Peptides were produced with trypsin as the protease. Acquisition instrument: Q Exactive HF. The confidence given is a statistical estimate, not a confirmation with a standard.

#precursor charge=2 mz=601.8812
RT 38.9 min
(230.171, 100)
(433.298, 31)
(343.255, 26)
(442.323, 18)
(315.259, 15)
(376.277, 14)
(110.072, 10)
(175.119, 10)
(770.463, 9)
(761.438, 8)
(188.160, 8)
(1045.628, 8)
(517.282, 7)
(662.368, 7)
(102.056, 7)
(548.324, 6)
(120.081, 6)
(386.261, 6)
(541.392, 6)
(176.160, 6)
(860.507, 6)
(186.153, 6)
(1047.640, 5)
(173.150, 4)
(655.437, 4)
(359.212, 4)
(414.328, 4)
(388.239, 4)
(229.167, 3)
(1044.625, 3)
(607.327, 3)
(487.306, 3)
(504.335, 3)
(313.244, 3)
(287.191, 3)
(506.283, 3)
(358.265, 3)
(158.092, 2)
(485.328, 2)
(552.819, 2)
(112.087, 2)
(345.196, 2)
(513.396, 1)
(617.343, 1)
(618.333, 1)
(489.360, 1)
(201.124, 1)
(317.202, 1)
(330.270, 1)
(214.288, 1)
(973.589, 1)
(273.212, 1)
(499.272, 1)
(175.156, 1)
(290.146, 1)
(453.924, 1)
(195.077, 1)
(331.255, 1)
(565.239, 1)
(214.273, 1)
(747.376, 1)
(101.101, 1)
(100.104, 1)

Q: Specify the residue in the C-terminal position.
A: K, that is, lysine.

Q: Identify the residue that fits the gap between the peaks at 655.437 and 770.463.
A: Difference 115.026, in line with aspartate (D) (residue mass 115.027).

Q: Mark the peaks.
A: 376.277 -> y1; 433.298 -> y2; 548.324 -> y3; 662.368 -> y4; 761.438 -> y5; 860.507 -> y6; 343.255 -> b1; 442.323 -> b2; 541.392 -> b3; 655.437 -> b4; 770.463 -> b5; 358.265 -> y1-H2O; 315.259 -> a1; 414.328 -> a2; 513.396 -> a3; 230.171 -> whole tag

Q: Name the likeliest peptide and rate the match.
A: [TMT6plex]-LVVNDGK[TMT6plex] (99%)

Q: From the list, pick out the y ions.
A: y1, y2, y3, y4, y5 and y6.

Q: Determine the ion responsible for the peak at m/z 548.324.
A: It is y3 at m/z 548.324: the last 3 residues (DGK), charge 1+.

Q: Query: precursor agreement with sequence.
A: Calc. m/z 601.8791, error +3.5 ppm.